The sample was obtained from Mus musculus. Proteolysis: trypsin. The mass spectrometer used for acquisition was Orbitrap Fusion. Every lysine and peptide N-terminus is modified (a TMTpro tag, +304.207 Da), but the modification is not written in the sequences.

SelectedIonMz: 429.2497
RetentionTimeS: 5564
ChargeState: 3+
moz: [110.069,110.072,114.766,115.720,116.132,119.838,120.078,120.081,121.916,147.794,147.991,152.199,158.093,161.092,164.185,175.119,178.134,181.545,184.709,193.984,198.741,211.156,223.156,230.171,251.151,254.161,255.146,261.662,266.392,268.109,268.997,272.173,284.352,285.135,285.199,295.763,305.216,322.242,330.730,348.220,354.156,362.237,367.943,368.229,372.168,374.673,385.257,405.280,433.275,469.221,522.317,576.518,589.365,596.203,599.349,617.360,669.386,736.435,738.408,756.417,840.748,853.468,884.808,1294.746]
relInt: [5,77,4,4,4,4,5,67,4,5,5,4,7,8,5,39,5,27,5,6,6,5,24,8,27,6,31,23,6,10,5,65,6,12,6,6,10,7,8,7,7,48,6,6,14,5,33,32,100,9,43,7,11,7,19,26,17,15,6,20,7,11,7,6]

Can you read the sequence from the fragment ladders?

The precursor m/z of 429.2497 at charge 3+ translates to a neutral mass of 1284.727 Da.

We read the y series from the C-terminus, starting from water plus a proton (19.018):
y1 175.119: +156.101 = R
y2 272.173: +97.054 = P
y3 385.257: +113.084 = L/I
y4 522.317: +137.060 = H
y5 669.386: +147.069 = F
y6 756.417: +87.031 = S
y7 853.468: +97.051 = P
How far from the last y ion to MH+? 432.27 = perhaps Q, or A + G, after taking off the terminal +304.21 (order unknown)

b ladder as read from the N-terminus, with a proton (1.007) as the base:
b1 362.237: +361.230 = G with the terminal +304.21
b2 433.275: +71.038 = A
b4 617.360: +184.085 = perhaps P + S (order unknown)

The matching peptide is GAPSFHLPR; 1284.726 Da is its calculated mass. The masses do not tell L from I, so that choice is not read from the ladders.

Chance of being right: 0.99
Peak assignments:
| m/z | ion |
|---|---|
| 175.119 | y1 |
| 272.173 | y2 |
| 385.257 | y3 |
| 522.317 | y4 |
| 261.662 | y4++ |
| 669.386 | y5 |
| 756.417 | y6 |
| 853.468 | y7 |
| 362.237 | b1 |
| 433.275 | b2 |
| 617.360 | b4 |
| 158.093 | y1-NH3 |
| 254.161 | y2-H2O |
| 255.146 | y2-NH3 |
| 368.229 | y3-NH3 |
| 738.408 | y6-H2O |
| 599.349 | b4-H2O |
| 405.280 | a2 |
| 589.365 | a4 |
| 223.156 | int. HL-CO |
| 251.151 | int. HL |
| 285.135 | int. FH |
| 354.156 | int. SFH-H2O |
| 372.168 | int. SFH |
| 469.221 | int. PSFH |
| 110.072 | H immonium |
| 120.081 | F immonium |
| 305.216 | whole tag |